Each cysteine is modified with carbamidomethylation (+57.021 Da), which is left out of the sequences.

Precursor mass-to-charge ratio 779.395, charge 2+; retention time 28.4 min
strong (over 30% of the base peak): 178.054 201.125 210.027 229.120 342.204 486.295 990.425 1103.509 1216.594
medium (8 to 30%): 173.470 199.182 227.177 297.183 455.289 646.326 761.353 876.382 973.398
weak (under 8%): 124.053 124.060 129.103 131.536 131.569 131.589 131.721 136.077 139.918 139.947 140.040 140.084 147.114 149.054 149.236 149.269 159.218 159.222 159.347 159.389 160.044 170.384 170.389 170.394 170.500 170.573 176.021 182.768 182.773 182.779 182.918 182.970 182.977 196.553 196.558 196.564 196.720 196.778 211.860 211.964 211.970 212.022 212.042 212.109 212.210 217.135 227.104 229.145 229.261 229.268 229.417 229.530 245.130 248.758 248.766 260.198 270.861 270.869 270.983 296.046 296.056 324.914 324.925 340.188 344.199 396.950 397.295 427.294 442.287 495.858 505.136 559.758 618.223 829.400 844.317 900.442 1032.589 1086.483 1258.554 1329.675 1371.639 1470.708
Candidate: DLLIINDDCPELK, confident
Share of listed intensity explained: 60%; Order not fixed by the main ion series: D1-L2, P10-E11
Matched peaks:
342.204	b3
1103.509	y9
229.120	b2
990.425	y8
201.125	a2
1216.594	y10
486.295	y4
646.326	y5
455.289	b4
199.182	LL-28 internal
876.382	y7
761.353	y6
227.177	LL internal
973.398	y8-17
260.198	y2
1086.483	y9-17
129.103	y1-18
227.104	PE internal
1329.675	y11
147.114	y1
340.188	PEL internal
505.136	NDDC internal
427.294	a4
Likely interfering peptide: VGTTYPFVVLDNEAGMEHLSR [z=3] - y7 829.400, y8 900.442, y11 1258.554, y12 1371.639, y13 1470.708

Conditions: Organism: Candidatus Kuenenia stuttgartensis. Recorded for this sample: run type: fraction series; strain: CSTR1; material: cell extract; extract: size exclusion fraction F18 (0.5 mL); fraction: F18. Proteolysis: trypsin. MS/MS on Orbitrap Fusion, fragmentation by HCD.